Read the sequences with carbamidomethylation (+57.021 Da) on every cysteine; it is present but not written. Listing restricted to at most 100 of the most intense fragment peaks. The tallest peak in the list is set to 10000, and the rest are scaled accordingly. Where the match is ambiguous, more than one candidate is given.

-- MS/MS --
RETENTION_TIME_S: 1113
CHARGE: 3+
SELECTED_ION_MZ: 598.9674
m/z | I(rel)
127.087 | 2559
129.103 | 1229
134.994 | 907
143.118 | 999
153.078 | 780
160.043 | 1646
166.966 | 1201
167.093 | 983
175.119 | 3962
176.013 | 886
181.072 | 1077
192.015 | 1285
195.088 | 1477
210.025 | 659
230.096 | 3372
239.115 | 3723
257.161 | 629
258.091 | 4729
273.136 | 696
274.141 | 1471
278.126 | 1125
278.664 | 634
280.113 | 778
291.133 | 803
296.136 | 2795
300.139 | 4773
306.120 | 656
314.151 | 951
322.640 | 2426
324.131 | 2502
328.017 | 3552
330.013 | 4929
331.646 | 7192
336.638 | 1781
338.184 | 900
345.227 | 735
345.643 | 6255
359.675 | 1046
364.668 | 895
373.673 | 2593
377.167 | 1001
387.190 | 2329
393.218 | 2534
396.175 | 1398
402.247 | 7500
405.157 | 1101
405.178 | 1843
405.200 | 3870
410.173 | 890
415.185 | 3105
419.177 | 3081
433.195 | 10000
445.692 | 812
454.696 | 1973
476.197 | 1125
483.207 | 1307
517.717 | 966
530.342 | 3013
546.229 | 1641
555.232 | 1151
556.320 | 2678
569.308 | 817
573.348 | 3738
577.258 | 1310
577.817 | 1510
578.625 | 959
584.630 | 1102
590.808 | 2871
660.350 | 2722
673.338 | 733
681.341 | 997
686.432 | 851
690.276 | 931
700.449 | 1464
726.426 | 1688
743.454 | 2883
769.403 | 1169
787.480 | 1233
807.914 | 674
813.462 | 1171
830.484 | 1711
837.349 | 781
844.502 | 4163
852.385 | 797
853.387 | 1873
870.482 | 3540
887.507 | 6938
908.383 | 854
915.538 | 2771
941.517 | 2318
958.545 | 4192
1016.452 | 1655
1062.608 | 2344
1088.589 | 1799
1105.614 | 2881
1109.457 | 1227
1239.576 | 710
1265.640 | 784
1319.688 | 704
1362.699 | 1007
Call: HTGHPCFAGSGIK(+43.01)GAVR, probability 90%
Monoisotopic mass: 1793.8744 Da
Matched intensity: 55%
Cleavages seen: 14 of 16
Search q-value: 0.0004
Organism: Candidatus Nitrospira
Precursor neutral mass: 1793.880 Da
Order not shown by the fragments: H1-T2, A15-V16
Fragment annotation: 433.195 b4, 402.247 y4, 887.507 y9, 345.643 b6++, 258.091 PC internal, 958.545 y10, 175.119 y1, 405.200 a4, 573.348 y5, 239.115 b2, 870.482 y9-NH3, 230.096 PC-CO internal, 415.185 b4-H2O, 419.177 b7++, 743.454 y7, 1105.614 y11, 296.136 b3, 556.320 y5-NH3, 941.517 y10-NH3, 454.696 b8++, 1088.589 y11-NH3, 336.638 b6-H2O++, 830.484 y8, 726.426 y7-NH3, 546.229 b11-H2O++, 195.088 GH internal, 483.207 b9++, 1109.457 b11, 813.462 y8-NH3, 555.232 b11++, 278.126 b3-H2O, 476.197 PCFA internal, 405.157 PCF internal, 1362.699 y13, 167.093 GH-CO internal, 517.717 b10-H2O++, 690.276 b6, 410.173 b7-H2O++, 908.383 b8, 686.432 y6, 445.692 b8-H2O++, 1265.640 y12, 837.349 b7, 345.227 y3, 673.338 y13-NH3++, 278.664 y5-NH3++, 257.161 y2-NH3

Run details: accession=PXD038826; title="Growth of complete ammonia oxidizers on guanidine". Derived from Candidatus Nitrospira inopinata. enzyme=trypsin. The fragmentation method was HCD, and the measurements were made on Q Exactive HF.